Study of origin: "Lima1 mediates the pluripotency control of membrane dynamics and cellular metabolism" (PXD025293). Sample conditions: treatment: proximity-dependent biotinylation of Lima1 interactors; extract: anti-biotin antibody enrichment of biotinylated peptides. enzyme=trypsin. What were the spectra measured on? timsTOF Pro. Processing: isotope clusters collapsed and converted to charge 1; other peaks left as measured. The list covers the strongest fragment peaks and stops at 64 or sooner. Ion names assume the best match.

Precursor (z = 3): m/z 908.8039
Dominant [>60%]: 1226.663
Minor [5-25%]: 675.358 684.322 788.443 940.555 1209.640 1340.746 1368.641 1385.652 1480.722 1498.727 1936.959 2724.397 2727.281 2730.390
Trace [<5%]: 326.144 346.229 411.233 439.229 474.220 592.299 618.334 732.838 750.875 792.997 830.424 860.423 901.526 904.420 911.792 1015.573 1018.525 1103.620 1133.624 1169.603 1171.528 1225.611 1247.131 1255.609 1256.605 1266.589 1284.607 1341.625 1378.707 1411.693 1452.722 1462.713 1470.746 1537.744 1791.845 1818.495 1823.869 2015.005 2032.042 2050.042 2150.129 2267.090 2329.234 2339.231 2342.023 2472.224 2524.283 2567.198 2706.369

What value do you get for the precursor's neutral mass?
By the relation M = (m/z − 1.00728) × 3, M is 2723.390 Da.

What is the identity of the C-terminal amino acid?
R (arginine).

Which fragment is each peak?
{"618.334": "y5+", "675.358": "y6+ +G", "788.443": "y7+ +I", "901.526": "y8+ +L", "1015.573": "y9+ +N", "1226.663": "y11+ +PN", "2150.129": "y19+", "1169.603": "y21++ +ST", "2524.283": "y23+ +DA", "474.220": "b5+", "1171.528": "b11+", "1284.607": "b12+ +L", "1385.652": "b13+ +T", "1498.727": "b14+ +I", "1823.869": "b17+ +PNN", "1936.959": "b18+ +L", "2050.042": "b19+ +I", "2267.090": "b21+ +GC[Carbamidomethyl]", "1247.131": "b23++ +II", "1209.640": "y11-NH3+", "1266.589": "b12-H2O+", "684.322": "b13-H2O++", "1480.722": "b14-H2O+", "2032.042": "b19-H2O+", "1256.605": "a12+", "1470.746": "a14+", "2724.397": "p+", "326.144": "internal-PNN", "439.229": "internal-IPNN"}

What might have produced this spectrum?
SLDASTQTTHELTIPNNLIGC[Carbamidomethyl]IIGR (99%)

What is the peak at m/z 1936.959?
What appears at m/z 1936.959 is b18+, namely the first 18 residues (SLDASTQTTHELTIPNNL), charge 1+.

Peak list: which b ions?
b5, b11, b12, b13, b14, b17, b18, b19, b21 and b23.

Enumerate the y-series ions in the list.
y5, y6, y7, y8, y9, y11, y19, y21 and y23.